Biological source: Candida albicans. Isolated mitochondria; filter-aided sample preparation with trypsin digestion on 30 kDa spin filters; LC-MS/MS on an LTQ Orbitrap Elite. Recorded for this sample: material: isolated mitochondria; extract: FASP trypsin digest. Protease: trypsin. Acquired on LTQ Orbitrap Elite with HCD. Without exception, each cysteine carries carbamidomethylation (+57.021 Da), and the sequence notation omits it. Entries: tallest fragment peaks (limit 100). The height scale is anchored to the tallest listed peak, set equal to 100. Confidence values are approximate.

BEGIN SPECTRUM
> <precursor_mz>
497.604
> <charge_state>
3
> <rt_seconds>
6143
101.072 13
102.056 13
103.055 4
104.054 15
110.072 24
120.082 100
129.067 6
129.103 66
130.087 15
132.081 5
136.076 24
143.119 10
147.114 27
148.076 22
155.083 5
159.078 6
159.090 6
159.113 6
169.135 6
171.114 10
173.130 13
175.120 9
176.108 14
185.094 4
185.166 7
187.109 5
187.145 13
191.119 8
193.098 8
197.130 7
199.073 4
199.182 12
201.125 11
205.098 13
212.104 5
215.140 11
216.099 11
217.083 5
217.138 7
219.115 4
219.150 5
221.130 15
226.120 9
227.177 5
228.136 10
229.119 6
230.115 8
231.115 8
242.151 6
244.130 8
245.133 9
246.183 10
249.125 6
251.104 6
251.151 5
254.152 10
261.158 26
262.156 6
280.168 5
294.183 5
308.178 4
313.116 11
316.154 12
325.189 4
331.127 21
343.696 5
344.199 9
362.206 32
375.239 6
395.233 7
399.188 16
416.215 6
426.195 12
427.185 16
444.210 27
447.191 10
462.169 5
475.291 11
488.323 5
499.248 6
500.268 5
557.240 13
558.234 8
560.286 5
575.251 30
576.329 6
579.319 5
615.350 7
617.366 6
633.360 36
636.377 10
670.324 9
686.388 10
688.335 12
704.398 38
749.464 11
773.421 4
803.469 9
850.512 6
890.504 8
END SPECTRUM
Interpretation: QSDIMIVAGTLTNK - 99%
Chemical formula: C63H111N17O22S
Monoisotopic mass: 1489.7810 Da
Bonds covered: 11 of 13
Protein: Fesur1p (FESUR1, Q5ADP7)
Protein positions: 126-139
Taxon: Candida albicans
Neutral mass: 1489.790 Da
Fragment assignments: [(129.103, "y1-H2O"), (704.398, "y7"), (633.360, "y6"), (362.206, "y3"), (575.251, "b5"), (147.114, "y1"), (444.210, "b4"), (261.158, "y2"), (331.127, "b3"), (427.185, "b4-NH3"), (104.054, "imm. M"), (130.087, "y1-NH3"), (557.240, "b5-H2O"), (101.072, "a1"), (688.335, "b6"), (426.195, "b4-H2O"), (316.154, "SDI internal"), (216.099, "b2"), (475.291, "y4"), (313.116, "b3-H2O"), (686.388, "y7-H2O"), (447.191, "SDIM internal"), (228.136, "VAG internal"), (803.469, "y8"), (344.199, "y3-H2O"), (670.324, "b6-H2O"), (230.115, "AGT internal"), (244.130, "y2-NH3"), (615.350, "y6-H2O"), (416.215, "a4"), (212.104, "AGT-H2O internal"), (343.696, "y7-H2O++"), (199.073, "b2-NH3"), (308.178, "y6-H2O++")]